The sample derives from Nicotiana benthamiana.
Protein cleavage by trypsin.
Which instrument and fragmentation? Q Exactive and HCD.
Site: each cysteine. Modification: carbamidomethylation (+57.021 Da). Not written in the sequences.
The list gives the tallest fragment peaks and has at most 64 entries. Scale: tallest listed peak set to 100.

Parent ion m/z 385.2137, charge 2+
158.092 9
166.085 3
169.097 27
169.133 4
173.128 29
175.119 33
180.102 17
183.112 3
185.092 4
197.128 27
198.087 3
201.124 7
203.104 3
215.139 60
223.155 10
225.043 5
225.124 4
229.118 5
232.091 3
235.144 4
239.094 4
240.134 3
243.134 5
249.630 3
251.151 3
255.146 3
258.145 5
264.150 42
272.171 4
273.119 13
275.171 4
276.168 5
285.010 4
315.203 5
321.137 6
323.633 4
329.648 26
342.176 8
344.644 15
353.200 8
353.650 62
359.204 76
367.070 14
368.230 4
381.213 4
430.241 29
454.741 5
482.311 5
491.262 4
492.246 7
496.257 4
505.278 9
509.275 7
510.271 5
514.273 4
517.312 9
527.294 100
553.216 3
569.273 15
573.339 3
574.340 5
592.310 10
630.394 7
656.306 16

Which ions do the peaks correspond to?
y1 175.119; y3 359.204; y4 430.241; y5 527.294; y5++ 264.150; b2 243.134; y1-NH3 158.092; y3-NH3 342.176; y5-NH3 510.271; y5-H2O++ 255.146; b2-H2O 225.124; a2 215.139; internal PA 169.097; internal PS 185.092

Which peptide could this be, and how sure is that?
1) ELPAPSR | 90%

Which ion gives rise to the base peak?
The ion at m/z 527.294 is y5, corresponding to the last 5 residues (PAPSR), charge 1+.

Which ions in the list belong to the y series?
y1, y3, y4 and y5.

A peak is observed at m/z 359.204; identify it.
m/z 359.204 represents y3, namely the last 3 residues (PSR), charge 1+.